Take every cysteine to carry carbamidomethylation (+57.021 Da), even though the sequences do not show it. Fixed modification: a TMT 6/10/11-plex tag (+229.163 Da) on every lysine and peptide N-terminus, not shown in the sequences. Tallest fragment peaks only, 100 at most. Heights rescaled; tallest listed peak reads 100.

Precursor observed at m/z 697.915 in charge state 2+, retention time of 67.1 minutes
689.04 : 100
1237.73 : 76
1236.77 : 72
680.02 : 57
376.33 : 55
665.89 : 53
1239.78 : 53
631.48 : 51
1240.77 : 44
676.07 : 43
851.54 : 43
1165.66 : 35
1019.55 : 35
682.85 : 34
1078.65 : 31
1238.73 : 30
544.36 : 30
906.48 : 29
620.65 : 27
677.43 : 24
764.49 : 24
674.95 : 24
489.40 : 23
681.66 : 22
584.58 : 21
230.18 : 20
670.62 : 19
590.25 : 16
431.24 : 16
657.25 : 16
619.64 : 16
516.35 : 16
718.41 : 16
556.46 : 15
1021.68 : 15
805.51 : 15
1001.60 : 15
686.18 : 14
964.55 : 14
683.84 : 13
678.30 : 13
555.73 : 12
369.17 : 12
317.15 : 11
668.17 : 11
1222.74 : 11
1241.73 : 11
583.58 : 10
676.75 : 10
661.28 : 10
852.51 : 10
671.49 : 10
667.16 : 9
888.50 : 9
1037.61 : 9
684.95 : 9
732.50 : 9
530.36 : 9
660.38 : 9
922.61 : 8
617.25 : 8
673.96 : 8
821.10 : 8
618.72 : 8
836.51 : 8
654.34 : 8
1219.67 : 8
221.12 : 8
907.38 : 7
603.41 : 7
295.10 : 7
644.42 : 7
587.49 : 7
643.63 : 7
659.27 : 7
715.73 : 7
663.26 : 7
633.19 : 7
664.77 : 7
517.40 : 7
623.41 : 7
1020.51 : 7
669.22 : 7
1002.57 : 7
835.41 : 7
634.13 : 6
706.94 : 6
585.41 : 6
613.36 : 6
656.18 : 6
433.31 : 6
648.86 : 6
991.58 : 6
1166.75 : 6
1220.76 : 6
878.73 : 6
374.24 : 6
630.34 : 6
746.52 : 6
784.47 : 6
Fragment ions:
317.15 b1
374.24 b2
376.33 y1
431.24 b3
489.40 y2
516.35 a4
544.36 b4
603.41 a5
613.36 b5-18
631.48 b5
677.43 y4
678.30 y4 iso1
689.04 prec-18^2+
718.41 b6
746.52 y5-18
764.49 y5
805.51 b7
851.54 y6
852.51 y6 iso1
888.50 b8-18
906.48 b8
907.38 b8 iso1
964.55 y7
991.58 a9
1001.60 b9-18
1019.55 b9
1020.51 b9 iso1
1021.68 y8
1078.65 y9
Sequence: SGGLSSSTIK - 0.99
Chemical formula: C54[13C]8H109N13[15N]2O20; Monoisotopic mass: 1393.8182 Da; Intensity explained: 37%; Bond coverage: 9 of 9; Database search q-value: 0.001; Cleavage: one end was not made by the enzyme

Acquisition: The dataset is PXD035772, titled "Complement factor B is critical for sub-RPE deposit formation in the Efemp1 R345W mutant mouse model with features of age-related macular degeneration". Sampled organism(s): Mus musculus. Proteins were subjected to digestion with trypsin. Recorded with CID fragmentation (instrument: Orbitrap Fusion Lumos). Fragment tolerance: 0.5 m/z.